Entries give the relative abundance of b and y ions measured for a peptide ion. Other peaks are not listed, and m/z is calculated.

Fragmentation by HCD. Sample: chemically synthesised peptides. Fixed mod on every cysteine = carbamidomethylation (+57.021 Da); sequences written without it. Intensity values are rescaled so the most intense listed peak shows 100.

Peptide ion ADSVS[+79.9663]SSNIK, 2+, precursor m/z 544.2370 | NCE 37
187.07	100.0 "b2+"
147.11	75.0 "y1+"
715.30	51.0 "y6+"
274.10	40.0 "b3+"
548.30	40.0 "y5+"
461.27	30.0 "y4+"
374.24	24.0 "y3+"
260.20	23.0 "y2+"

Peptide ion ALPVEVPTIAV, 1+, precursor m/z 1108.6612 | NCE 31
500.31	100.0 "y5+"
510.29	54.0 "b5+"
609.36	52.0 "b6+"
599.38	17.0 "y6+"
185.13	13.0 "b2+"
282.18	12.0 "b3+"
302.21	12.0 "y3+"
381.25	9.0 "b4+"
807.46	8.0 "b8+"
920.55	7.0 "b9+"
403.26	4.0 "y4+"
706.41	3.0 "b7+"

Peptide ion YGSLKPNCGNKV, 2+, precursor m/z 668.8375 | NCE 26
788.37	100.0 "y7+"
308.12	33.3 "b3+"
587.31	27.8 "y11++"
610.30	22.2 "b11++"
916.47	22.2 "y8+"
1091.49	22.2 "b10+"
421.21	16.7 "b4+"
549.30	16.7 "b5+"
558.80	16.7 "y10++"
246.18	11.1 "y2+"
221.09	5.6 "b2+"

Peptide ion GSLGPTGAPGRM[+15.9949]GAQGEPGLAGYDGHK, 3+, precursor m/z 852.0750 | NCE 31
1014.50	100.0 "y10+"
957.45	97.0 "y19++"
507.75	48.0 "y10++"
747.34	48.0 "y7+"
1120.53	38.0 "y23++"
1021.48	30.0 "y21++"
341.19	26.0 "y3+"
676.30	23.0 "y6+"
1149.04	21.0 "y24++"
315.17	18.0 "b4+"
992.97	17.0 "y20++"
917.45	16.0 "y9+"
1072.00	13.0 "y22++"
1200.56	13.0 "y12+"
641.33	10.0 "b8+"
860.43	9.0 "y8+"
770.86	8.0 "b17++"
1540.72	7.0 "b17+"
456.22	6.0 "y4+"
258.14	4.0 "b3+"
284.17	4.0 "y2+"
570.29	4.0 "b7+"
619.28	4.0 "y5+"
908.92	4.0 "y18++"
145.06	2.0 "b2+"
147.11	2.0 "y1+"
513.27	2.0 "b6+"
1098.54	2.0 "b12+"
1328.62	2.0 "y13+"
549.77	1.0 "b12++"
578.28	1.0 "b13++"
677.83	1.0 "b15++"

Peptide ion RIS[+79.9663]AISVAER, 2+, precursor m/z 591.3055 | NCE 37
175.12	100.0 "y1+"
745.42	38.0 "y7+"
561.30	24.0 "y5+"
270.19	15.0 "b2+"
674.38	15.0 "y6+"
375.20	9.0 "y3+"
474.27	8.0 "y4+"
304.16	5.0 "y2+"
621.31	4.0 "b5+"
708.34	2.0 "b6+"
878.45	2.0 "b8+"
437.19	1.0 "b3+"
508.23	1.0 "b4+"

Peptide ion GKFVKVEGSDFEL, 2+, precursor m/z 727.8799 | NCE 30
186.12	100.0 "b2+"
662.33	84.2 "b12++"
524.28	77.6 "b10++"
1194.62	76.3 "b11+"
432.26	69.7 "b4+"
1047.55	65.8 "b10+"
333.19	39.5 "b3+"
659.42	38.2 "b6+"
1269.64	38.2 "y11+"
261.14	35.5 "y2+"
788.47	35.5 "b7+"
132.10	34.2 "y1+"
1023.50	27.6 "y9+"
597.81	22.4 "b11++"
1323.66	22.4 "b12+"
560.36	21.1 "b5+"
1122.57	19.7 "y10+"
408.21	10.5 "y3+"
845.49	10.5 "b8+"
932.52	9.2 "b9+"

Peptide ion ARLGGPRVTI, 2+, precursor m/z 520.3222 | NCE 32
354.72	100.0 "b7++"
455.27	75.0 "b5+"
233.15	56.2 "y2+"
228.15	50.0 "b2+"
454.77	31.2 "b9++"
132.10	25.0 "y1+"
341.23	12.5 "b3+"
398.25	12.5 "b4+"
404.25	12.5 "b8++"
484.80	12.5 "y9++"

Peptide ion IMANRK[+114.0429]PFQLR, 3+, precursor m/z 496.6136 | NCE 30
622.35	100.0 "y9++"
687.87	91.0 "y10++"
586.84	8.0 "y8++"
660.38	7.0 "y5+"
245.13	4.0 "b2+"
175.12	2.0 "y1+"
416.26	1.0 "y3+"
529.81	1.0 "y7++"
563.33	1.0 "y4+"

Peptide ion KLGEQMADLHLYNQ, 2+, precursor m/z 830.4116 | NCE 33
562.28	100.0 "b10++"
986.50	56.0 "b9+"
147.08	50.0 "y1+"
618.82	40.0 "b11++"
261.12	34.0 "y2+"
873.41	29.0 "b8+"
757.38	16.0 "b13++"
1123.56	16.0 "b10+"
674.33	15.0 "y5+"
700.36	12.0 "b12++"
242.19	11.0 "b2+"
424.18	11.0 "y3+"
758.39	11.0 "b7+"
1236.64	10.0 "b11+"
787.41	9.0 "y6+"
428.25	7.0 "b4+"
437.21	5.0 "b8++"
687.35	5.0 "b6+"
902.44	5.0 "y7+"
299.21	4.0 "b3+"
537.27	4.0 "y4+"
556.31	4.0 "b5+"
1104.51	4.0 "y9+"
1418.64	4.0 "y12+"
973.47	3.0 "y8+"
1399.70	3.0 "b12+"

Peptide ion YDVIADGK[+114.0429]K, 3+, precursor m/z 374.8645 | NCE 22
389.25	100.0 "y2+"
632.34	35.0 "y5+"
561.30	24.0 "y4+"
378.17	21.0 "b3+"
279.10	18.0 "b2+"
446.27	13.0 "y3+"
745.42	12.0 "y6+"
147.11	8.0 "y1+"
373.21	8.0 "y6++"
491.25	8.0 "b4+"
562.29	8.0 "b5+"
734.34	6.0 "b7+"
195.13	5.0 "y2++"
677.31	4.0 "b6+"
480.26	3.0 "y8++"

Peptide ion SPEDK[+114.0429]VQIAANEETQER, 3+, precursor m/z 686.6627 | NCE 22
905.40	100.0 "y7+"
976.43	93.0 "y8+"
662.31	74.0 "y5+"
541.78	68.0 "b9++"
1047.47	63.0 "y9+"
791.35	50.0 "y6+"
533.27	46.0 "y4+"
898.43	41.0 "b7+"
577.30	37.0 "b10++"
506.26	35.0 "b8++"
449.72	28.0 "b7++"
698.84	28.0 "b12++"
634.32	24.0 "b11++"
770.37	19.0 "b6+"
1011.51	19.0 "b8+"
453.20	18.0 "y7++"
524.24	18.0 "y9++"
1082.55	18.0 "b9+"
1153.58	15.0 "b10+"
937.45	14.0 "y15++"
432.22	13.0 "y3+"
580.78	12.0 "y10++"
488.72	11.0 "y8++"
763.36	11.0 "b13++"
304.16	10.0 "y2+"
644.81	10.0 "y11++"
872.93	10.0 "y14++"
175.12	8.0 "y1+"
314.13	8.0 "b3+"
671.30	8.0 "b5+"
185.09	6.0 "b2+"
429.16	6.0 "b4+"
813.88	5.0 "b14++"
385.69	4.0 "b6++"
877.91	4.0 "b15++"
942.43	4.0 "b16++"
815.41	3.0 "y13++"

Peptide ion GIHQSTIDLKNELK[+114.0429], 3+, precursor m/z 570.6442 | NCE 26
261.16	100.0 "y1+"
725.39	73.5 "b13++"
668.85	59.2 "b12++"
852.42	55.1 "b8+"
624.31	30.6 "b6+"
965.51	28.6 "b9+"
308.17	24.5 "b3+"
973.53	20.4 "y7+"
374.24	18.4 "y2+"
429.76	18.4 "y6++"
745.42	16.3 "y5+"
426.71	14.3 "b8++"
436.23	14.3 "b4+"
737.39	14.3 "b7+"
617.33	12.2 "y4+"
523.26	10.2 "b5+"
770.41	10.2 "y12++"
604.33	8.2 "b11++"
858.50	8.2 "y6+"
487.27	6.1 "y7++"
503.28	6.1 "y3+"
701.88	6.1 "y11++"
171.11	4.1 "b2+"
312.66	4.1 "b6++"
483.26	4.1 "b9++"
547.30	4.1 "b10++"
826.95	4.1 "y13++"
1093.60	4.1 "b10+"
369.20	2.0 "b7++"
637.85	2.0 "y10++"